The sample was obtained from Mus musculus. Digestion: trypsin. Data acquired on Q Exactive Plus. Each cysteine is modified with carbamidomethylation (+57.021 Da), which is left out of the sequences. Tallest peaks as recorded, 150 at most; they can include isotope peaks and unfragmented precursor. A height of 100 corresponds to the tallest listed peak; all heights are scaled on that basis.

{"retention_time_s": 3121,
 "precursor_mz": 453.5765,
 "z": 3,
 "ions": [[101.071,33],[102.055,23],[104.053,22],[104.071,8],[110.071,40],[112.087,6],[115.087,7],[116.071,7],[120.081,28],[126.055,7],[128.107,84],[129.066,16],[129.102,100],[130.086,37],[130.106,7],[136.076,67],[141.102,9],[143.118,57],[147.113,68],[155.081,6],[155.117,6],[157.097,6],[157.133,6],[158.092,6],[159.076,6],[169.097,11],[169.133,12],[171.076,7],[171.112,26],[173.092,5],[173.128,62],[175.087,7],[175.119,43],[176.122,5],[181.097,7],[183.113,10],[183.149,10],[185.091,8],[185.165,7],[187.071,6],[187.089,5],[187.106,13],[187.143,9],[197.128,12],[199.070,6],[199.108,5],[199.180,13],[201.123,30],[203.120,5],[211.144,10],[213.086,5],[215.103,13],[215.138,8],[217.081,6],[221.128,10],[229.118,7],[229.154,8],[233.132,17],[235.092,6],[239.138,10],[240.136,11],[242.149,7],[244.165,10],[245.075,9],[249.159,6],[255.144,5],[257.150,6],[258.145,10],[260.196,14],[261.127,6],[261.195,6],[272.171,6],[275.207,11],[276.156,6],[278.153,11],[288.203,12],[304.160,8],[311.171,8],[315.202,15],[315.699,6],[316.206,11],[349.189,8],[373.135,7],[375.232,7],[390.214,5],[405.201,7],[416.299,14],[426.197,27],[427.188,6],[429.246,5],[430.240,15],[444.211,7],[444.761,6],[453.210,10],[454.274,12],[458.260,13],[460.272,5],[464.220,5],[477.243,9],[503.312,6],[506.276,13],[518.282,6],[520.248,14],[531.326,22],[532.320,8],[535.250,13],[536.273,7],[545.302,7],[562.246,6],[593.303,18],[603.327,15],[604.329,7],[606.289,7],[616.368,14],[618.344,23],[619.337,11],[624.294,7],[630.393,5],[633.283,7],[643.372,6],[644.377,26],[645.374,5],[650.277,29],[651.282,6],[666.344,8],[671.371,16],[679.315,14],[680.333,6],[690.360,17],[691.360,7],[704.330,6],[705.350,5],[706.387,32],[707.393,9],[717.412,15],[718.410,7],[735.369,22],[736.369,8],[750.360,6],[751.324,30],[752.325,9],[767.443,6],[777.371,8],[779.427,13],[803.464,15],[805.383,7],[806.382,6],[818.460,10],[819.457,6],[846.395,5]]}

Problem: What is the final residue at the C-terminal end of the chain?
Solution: Lysine (K).

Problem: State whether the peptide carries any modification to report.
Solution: No reportable modification.

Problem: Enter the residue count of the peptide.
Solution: A total of 12 residues.

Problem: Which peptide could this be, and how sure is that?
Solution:
* QSLDPTVDEVKK: 0.99

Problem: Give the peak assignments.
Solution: 129.102 y1-H2O, 147.113 y1, 130.086 y1-NH3, 101.071 a1, 426.197 b4-H2O, 618.344 y5, 102.055 Imm-E, 717.412 y6, 458.260 y8²⁺, 275.207 y2, 818.460 y7, 311.171 b3-H2O, 444.211 b4, 718.410 y6 iso1, 624.294 b6-H2O, 130.106 y1-H2O iso1, 199.070 b2-NH3, 819.457 y7 iso1